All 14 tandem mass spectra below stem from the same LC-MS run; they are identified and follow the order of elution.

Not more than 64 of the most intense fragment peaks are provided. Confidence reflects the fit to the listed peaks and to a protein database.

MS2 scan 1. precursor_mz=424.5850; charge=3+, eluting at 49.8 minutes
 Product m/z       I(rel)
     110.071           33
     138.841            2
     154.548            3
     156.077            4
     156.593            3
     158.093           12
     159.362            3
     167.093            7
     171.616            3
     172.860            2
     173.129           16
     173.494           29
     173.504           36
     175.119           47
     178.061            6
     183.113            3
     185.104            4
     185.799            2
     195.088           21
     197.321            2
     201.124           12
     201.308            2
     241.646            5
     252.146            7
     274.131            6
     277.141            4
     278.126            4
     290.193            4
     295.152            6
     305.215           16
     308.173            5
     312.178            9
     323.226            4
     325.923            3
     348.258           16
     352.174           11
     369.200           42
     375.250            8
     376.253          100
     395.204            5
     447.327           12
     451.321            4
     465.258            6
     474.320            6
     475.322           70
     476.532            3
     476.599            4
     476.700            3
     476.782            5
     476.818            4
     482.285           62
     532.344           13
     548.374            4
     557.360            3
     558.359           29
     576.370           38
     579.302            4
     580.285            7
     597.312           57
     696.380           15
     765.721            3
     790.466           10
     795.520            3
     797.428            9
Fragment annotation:
175.12	y1
312.18	y2
156.59	y2 2+
369.20	y3
185.10	y3 2+
482.29	y4
241.65	y4 2+
597.31	y5
696.38	y6
797.43	y7
376.25	b1
475.32	b2
576.37	b3
790.47	b5
158.09	y1-NH3
295.15	y2-NH3
352.17	y3-NH3
465.26	y4-NH3
579.30	y5-H2O
580.29	y5-NH3
558.36	b3-H2O
348.26	a1
447.33	a2
548.37	a3
167.09	int. GH-CO
173.13	int. VT-CO
183.11	int. VT-H2O
195.09	int. GH
201.12	int. VT
308.17	int. LGH
110.07	H immonium
305.22	whole tag
Best candidate: [TMTpro]-AVTVDLGHR
Probability correct: 99%
Runners-up: none found
Elemental formula: C49[13C]7H95N15[15N]2O16
Intensity explained: 78%

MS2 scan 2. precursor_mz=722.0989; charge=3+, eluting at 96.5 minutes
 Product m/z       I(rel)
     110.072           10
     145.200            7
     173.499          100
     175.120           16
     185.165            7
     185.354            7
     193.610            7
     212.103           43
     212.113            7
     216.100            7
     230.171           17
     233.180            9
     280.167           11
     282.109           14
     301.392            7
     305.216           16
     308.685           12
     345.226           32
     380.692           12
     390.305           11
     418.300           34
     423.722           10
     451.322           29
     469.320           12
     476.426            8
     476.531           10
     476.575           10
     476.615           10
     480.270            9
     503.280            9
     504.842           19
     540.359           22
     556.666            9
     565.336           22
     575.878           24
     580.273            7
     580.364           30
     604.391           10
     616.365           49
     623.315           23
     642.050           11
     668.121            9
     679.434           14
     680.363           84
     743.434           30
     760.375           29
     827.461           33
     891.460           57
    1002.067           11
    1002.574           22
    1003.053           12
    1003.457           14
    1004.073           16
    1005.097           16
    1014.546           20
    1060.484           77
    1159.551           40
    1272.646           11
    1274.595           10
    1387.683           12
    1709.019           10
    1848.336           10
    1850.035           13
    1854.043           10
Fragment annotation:
451.32	y1
580.36	y2
679.43	y3
1014.55	y6
469.32	b3 2+
504.84	b4 2+
540.36	b5 2+
575.88	b6 2+
604.39	b7 2+
743.43	b9 2+
305.22	whole tag
Best candidate: [TMTpro]-K[TMTpro]SLAAAGYDVEK[TMTpro]
Probability correct: 99%
Runners-up: none found
Elemental formula: C79[13C]21H165N17[15N]6O28
Intensity explained: 18%
Likely also present: [TMTpro]-IM[Oxidation]DPNIVGNEHYDVAR (3+), giving y1 175.12, y3 345.23, b2 565.34, y5 623.32, b3 680.36, y6 760.38, b5 891.46, y8 1003.46, y9 1060.48, y10 1159.55, y11 1272.65

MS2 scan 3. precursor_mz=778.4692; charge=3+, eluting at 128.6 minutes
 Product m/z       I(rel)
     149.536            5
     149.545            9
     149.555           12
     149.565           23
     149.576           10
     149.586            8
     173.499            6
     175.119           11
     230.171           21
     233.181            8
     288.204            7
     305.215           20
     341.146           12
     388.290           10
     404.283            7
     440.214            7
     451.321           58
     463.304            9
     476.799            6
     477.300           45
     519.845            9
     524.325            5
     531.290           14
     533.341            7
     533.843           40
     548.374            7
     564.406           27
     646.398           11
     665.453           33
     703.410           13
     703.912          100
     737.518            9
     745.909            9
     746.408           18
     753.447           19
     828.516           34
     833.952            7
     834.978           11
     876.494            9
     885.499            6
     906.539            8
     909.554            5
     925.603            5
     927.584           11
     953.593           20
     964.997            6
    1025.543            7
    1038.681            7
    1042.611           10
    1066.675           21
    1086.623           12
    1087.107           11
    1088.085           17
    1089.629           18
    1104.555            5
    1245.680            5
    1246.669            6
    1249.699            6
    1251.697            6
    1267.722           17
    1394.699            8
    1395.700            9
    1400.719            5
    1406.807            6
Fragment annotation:
451.32	y1
564.41	y2
665.45	y3
828.52	y4
927.58	y5
1042.61	y6
1267.72	y8
737.52	b1
953.59	b3
477.30	b3 2+
1066.68	b4
533.84	b4 2+
646.40	b6 2+
1406.81	b7
703.91	b7 2+
753.45	b8 2+
834.98	b9 2+
885.50	b10 2+
876.49	b10-H2O 2+
925.60	a3
1038.68	a4
341.15	int. PQD
440.21	int. PQDV
305.22	whole tag
Best candidate: [TMTpro]-K[TMTpro]SELPQDVYTIK[TMTpro]
Probability correct: 99%
Runners-up: none found
Elemental formula: C88[13C]21H180N18[15N]6O30
Intensity explained: 59%

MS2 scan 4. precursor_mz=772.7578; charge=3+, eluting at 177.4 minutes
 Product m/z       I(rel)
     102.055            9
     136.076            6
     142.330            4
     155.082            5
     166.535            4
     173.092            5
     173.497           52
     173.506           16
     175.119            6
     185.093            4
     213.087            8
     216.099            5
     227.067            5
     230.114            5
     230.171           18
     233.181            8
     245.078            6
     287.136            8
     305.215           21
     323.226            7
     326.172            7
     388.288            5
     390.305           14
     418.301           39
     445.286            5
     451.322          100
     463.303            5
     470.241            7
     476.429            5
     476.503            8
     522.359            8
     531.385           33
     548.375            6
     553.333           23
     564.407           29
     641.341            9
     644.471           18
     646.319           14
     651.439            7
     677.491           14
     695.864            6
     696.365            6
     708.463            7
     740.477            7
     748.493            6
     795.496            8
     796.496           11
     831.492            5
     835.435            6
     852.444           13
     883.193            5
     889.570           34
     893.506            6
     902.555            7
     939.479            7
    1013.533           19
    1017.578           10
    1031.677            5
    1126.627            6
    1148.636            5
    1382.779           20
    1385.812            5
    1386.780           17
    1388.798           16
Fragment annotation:
451.32	y1
564.41	y2
677.49	y3
889.57	y5
445.29	y5 2+
553.33	b2
852.44	b5
939.48	b6
326.17	int. PDL
305.22	whole tag
Best candidate: [TMTpro]-TFPSDSSTQATPDLLK[TMTpro]
Probability correct: 90%
Runners-up: none found
Elemental formula: C90[13C]14H168N20[15N]4O34
Intensity explained: 32%
Likely also present: [TMTpro]-LLLEEDENEESGSIK[TMTpro] (3+), giving b2 531.39, b3 644.47, y3 651.44, y4 708.46, y5 795.50, b5 902.56, b6 1017.58

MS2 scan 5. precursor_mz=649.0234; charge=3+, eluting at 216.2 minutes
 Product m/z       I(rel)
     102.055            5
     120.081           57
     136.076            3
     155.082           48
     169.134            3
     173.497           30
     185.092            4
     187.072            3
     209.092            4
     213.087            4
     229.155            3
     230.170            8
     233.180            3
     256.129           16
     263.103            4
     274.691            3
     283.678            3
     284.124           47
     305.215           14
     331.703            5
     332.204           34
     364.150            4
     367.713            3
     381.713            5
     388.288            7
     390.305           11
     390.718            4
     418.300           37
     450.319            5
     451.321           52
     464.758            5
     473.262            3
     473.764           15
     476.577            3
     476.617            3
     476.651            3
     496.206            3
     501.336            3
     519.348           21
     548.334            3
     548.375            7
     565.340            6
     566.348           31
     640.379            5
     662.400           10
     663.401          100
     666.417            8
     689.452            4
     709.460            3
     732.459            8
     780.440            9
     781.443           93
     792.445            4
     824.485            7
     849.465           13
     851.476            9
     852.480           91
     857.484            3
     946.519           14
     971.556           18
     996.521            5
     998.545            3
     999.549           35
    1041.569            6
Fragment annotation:
451.32	y1
566.35	y2
283.68	y2 2+
663.40	y3
332.20	y3 2+
792.45	y4
849.47	y5
946.52	y6
473.76	y6 2+
418.30	b1
519.35	b2
666.42	b3
781.44	b4
852.48	b5
999.55	b6
548.33	y2-H2O
464.76	y6-H2O 2+
501.34	b2-H2O
390.31	a1
824.49	a5
971.56	a6
155.08	int. PG
185.09	int. PD-CO
187.07	int. DA
213.09	int. PD
263.10	int. FD
284.12	int. PGE
364.15	int. TFD
496.21	int. PGEPD
102.06	E immonium
120.08	F immonium
305.22	whole tag
Best candidate: [TMTpro]-ITFDAFPGEPDK[TMTpro]
Probability correct: 99%
Runners-up: none found
Elemental formula: C78[13C]14H139N15[15N]4O26
Intensity explained: 81%

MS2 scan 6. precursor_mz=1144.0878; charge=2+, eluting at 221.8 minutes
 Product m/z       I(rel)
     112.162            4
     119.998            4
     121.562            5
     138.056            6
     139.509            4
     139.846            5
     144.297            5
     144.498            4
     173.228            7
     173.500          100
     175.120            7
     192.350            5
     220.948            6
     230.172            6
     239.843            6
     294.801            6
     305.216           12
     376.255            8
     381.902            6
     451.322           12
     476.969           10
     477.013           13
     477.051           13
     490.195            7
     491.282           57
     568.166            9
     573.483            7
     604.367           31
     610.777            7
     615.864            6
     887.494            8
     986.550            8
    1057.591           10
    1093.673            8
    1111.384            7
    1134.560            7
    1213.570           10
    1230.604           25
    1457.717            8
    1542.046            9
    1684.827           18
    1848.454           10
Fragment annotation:
175.12	y1
1230.60	y11
1457.72	y14
376.26	b1
491.28	b2
604.37	b3
887.49	b6
986.55	b7
1057.59	b8
1213.57	y11-NH3
305.22	whole tag
Best candidate: [TMTpro]-ADLPEGVAPPGLSPAEFC[Carbamidomethyl]R
Probability correct: 90%
Runners-up: none found
Elemental formula: C95[13C]7H160N24[15N]2O31S
Intensity explained: 36%

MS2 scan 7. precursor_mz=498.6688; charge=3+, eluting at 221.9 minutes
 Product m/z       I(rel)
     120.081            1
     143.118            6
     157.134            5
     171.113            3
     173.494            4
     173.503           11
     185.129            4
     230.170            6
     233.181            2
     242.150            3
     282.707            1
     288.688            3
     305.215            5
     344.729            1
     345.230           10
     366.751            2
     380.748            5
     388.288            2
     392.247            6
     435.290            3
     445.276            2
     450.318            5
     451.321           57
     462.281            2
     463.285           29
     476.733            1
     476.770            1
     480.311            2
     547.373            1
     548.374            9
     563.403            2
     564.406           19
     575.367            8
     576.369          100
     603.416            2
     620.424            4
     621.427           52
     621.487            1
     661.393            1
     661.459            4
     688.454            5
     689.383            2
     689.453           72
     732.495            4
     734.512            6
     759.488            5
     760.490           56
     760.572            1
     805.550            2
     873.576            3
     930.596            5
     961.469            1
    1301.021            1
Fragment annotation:
451.32	y1
564.41	y2
282.71	y2 2+
621.43	y3
734.51	y4
805.55	y5
392.25	b1
463.29	b2
576.37	b3
689.45	b4
760.49	b5
873.58	b6
930.60	b7
603.42	y3-H2O
445.28	b2-H2O
435.29	a2
548.37	a3
661.46	a4
732.50	a5
143.12	int. LG-CO
157.13	int. AL-CO
171.11	int. LG
185.13	int. AL
242.15	int. ALG
305.22	whole tag
Best candidate: [TMTpro]-SALLALGLK[TMTpro]
Probability correct: 99%
Runners-up: none found
Elemental formula: C57[13C]14H126N12[15N]4O17
Intensity explained: 83%

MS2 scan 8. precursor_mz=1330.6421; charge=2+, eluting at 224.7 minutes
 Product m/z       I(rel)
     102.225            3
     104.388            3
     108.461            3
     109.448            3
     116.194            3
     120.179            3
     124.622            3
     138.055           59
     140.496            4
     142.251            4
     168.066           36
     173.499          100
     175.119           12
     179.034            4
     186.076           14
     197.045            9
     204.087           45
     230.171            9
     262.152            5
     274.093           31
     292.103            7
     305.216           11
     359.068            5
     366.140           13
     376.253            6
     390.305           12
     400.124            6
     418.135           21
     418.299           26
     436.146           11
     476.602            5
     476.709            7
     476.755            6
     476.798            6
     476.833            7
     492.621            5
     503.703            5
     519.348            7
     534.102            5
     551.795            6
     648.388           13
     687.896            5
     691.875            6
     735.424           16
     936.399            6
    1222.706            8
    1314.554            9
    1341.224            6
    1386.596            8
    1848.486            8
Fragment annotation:
175.12	y1
936.40	y8
1314.55	y11
418.30	b1
519.35	b2
648.39	b3
735.42	b4
390.31	a1
305.22	whole tag
Best candidate: [TMTpro]-LTESPC[Carbamidomethyl]ALVASQYGWSGNMER
Probability correct: 90%
Runners-up: none found
Elemental formula: C108[13C]7H179N29[15N]2O37S2
Intensity explained: 18%

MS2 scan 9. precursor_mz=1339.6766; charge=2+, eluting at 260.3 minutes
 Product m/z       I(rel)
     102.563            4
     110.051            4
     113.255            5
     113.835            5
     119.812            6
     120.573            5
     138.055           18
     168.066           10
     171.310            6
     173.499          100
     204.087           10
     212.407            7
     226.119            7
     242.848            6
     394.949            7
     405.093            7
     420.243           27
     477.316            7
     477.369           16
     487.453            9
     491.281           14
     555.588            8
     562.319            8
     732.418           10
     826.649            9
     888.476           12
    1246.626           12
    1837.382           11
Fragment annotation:
888.48	y7
1246.63	y10
420.24	b1
491.28	b2
562.32	b3
732.42	b5
Best candidate: [TMTpro]-DAAGLESQLQDTQELLQEETR
Probability correct: 90%
Runners-up: none found
Elemental formula: C105[13C]7H185N29[15N]2O44
Intensity explained: 24%

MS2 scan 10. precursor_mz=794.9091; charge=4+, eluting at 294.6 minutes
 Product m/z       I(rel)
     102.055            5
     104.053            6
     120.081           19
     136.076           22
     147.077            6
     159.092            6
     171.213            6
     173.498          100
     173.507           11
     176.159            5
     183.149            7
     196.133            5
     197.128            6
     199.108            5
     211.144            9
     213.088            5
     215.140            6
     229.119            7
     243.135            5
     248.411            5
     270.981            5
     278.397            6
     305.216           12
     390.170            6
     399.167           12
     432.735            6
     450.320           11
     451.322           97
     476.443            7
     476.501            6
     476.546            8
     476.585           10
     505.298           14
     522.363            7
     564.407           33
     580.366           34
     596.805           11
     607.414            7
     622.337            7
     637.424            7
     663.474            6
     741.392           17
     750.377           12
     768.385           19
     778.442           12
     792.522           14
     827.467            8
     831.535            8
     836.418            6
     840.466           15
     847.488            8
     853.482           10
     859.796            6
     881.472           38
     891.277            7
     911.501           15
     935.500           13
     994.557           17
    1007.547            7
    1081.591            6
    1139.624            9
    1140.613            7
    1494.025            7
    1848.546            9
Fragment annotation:
451.32	y1
564.41	y2
663.47	y3
792.52	y4
768.39	b4
881.47	b5
994.56	b6
1081.59	b7
750.38	b4-H2O
853.48	a5
102.06	E immonium
120.08	F immonium
305.22	whole tag
Best candidate: [TMTpro]-NFDSLISSNC[Carbamidomethyl]TEELENAGVEVLK[TMTpro]
Probability correct: 90%
Runners-up: none found
Elemental formula: C124[13C]14H224N30[15N]4O48S
Intensity explained: 35%

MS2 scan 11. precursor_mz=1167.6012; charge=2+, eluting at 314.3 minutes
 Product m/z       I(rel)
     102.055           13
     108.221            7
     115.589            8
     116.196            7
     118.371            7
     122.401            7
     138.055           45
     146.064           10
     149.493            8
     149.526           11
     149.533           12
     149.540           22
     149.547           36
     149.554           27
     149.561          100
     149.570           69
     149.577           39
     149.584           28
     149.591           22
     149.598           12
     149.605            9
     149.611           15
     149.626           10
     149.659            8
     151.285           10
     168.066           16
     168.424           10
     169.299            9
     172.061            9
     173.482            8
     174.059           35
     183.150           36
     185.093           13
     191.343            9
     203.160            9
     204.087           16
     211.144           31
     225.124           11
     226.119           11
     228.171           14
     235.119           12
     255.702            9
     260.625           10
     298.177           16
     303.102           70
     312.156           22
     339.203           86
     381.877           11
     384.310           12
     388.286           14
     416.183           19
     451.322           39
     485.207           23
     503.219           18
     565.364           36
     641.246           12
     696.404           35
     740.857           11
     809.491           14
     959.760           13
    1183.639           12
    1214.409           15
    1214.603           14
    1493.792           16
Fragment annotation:
451.32	y1
565.36	y2
696.40	y3
809.49	y4
1493.79	y10
174.06	b1
303.10	b2
416.18	b3
503.22	b4
485.21	b4-H2O
146.06	a1
298.18	int. LSP
339.20	int. PLQ
102.06	E immonium
Best candidate: [Acetyl]-MELSPLQPVNENMLMNK[TMTpro]
Probability correct: 90%
Runners-up: none found
Elemental formula: C94[13C]7H169N23[15N]2O31S3
Intensity explained: 33%

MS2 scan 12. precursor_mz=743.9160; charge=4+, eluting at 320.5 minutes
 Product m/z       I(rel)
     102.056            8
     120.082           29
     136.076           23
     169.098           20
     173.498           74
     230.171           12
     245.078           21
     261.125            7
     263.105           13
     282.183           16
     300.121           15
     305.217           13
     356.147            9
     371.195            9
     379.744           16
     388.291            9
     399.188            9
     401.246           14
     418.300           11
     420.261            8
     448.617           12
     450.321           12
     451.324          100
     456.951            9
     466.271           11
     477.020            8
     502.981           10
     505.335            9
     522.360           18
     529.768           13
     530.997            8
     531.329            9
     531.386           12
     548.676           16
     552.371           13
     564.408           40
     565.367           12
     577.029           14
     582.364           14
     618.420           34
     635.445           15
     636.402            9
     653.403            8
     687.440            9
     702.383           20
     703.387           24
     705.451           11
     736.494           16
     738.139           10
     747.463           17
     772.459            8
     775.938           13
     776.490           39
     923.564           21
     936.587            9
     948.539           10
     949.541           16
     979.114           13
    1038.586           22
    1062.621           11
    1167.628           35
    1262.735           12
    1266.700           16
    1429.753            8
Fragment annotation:
451.32	y1
564.41	y2
635.45	y3
736.49	y4
1262.74	y9
772.46	y12 2+
418.30	b1
531.39	b2
618.42	b3
705.45	b4
776.49	b5
923.56	b6
1038.59	b7
1167.63	b8
1266.70	b9
1429.75	b10
687.44	b4-H2O
169.10	int. PA
245.08	int. DE
261.13	int. YP
263.11	int. FD
282.18	int. PAL
300.12	int. PSD
399.19	int. PSDV
466.27	int. PALPS
102.06	E immonium
120.08	F immonium
136.08	Y immonium
305.22	whole tag
Best candidate: [TMTpro]-LLSSAFDEVYPALPSDVQTAIK[TMTpro]
Probability correct: 99%
Runners-up: none found
Elemental formula: C124[13C]14H220N26[15N]4O41
Intensity explained: 55%

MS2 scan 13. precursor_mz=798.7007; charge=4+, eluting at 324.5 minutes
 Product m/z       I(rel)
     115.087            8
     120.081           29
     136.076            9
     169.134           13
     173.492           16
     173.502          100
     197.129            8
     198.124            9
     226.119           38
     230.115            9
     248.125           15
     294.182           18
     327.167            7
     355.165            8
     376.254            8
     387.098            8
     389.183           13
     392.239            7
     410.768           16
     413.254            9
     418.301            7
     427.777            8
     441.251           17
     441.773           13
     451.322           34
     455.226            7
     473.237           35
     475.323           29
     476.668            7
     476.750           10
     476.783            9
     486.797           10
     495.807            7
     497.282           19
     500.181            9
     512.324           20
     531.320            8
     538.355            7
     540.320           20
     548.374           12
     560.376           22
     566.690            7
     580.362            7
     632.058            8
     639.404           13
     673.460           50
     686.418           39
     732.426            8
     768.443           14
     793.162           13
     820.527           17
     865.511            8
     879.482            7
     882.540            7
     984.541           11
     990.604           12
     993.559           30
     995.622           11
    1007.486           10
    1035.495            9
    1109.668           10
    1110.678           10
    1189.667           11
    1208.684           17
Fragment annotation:
451.32	y1
538.36	y2
639.40	y3
768.44	y4
993.56	y6
497.28	y6 2+
1189.67	y8
418.30	b1
560.38	b3
673.46	b4
820.53	b5
1208.68	b9
879.48	y5-NH3
990.60	b7-H2O
294.18	int. PPV
355.17	int. PQE
441.25	int. PPVF
540.32	int. PPVFV
120.08	F immonium
Best candidate: [TMTpro]-LAALFSTAEPSAPPVFVPVPQETSK[TMTpro]
Probability correct: 90%
Runners-up: none found
Elemental formula: C136[13C]14H237N29[15N]4O42
Intensity explained: 36%

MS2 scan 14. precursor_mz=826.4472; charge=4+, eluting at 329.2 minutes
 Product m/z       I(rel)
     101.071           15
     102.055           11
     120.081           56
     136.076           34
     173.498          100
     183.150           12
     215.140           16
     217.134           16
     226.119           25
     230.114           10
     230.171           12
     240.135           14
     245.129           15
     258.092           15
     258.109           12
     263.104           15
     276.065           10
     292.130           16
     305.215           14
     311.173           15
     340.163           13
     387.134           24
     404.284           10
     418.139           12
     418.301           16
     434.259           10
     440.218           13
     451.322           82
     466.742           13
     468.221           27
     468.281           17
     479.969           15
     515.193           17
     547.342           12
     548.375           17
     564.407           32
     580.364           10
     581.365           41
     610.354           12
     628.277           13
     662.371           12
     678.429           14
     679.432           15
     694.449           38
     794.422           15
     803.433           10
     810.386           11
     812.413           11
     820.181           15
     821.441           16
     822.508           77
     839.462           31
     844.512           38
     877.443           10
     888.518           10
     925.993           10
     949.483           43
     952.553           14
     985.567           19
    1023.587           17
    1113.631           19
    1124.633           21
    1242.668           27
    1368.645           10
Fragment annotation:
451.32	y1
564.41	y2
679.43	y3
839.46	y4
952.55	y5
1023.59	y6
1124.63	y7
925.99	y13 2+
468.28	b1
581.37	b2
694.45	b3
822.51	b4
985.57	b5
1113.63	b6
1242.67	b7
387.13	int. PC[Carbamidomethyl]E
418.14	int. C[Carbamidomethyl]EQ
515.19	int. PC[Carbamidomethyl]EQ
628.28	int. PC[Carbamidomethyl]EQL
101.07	Q immonium
102.06	E immonium
136.08	Y immonium
305.22	whole tag
Best candidate: [TMTpro]-YLLQYQEPIPC[Carbamidomethyl]EQLVTALC[Carbamidomethyl]DIK[TMTpro]
Probability correct: 99%
Runners-up: none found
Elemental formula: C137[13C]14H242N30[15N]4O43S2
Intensity explained: 45%

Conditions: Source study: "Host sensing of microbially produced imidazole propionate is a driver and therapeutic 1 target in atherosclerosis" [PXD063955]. Sample species: Mus musculus. Protein cleavage by trypsin. The measurements used Orbitrap Fusion as the mass spectrometer and HCD for fragmentation.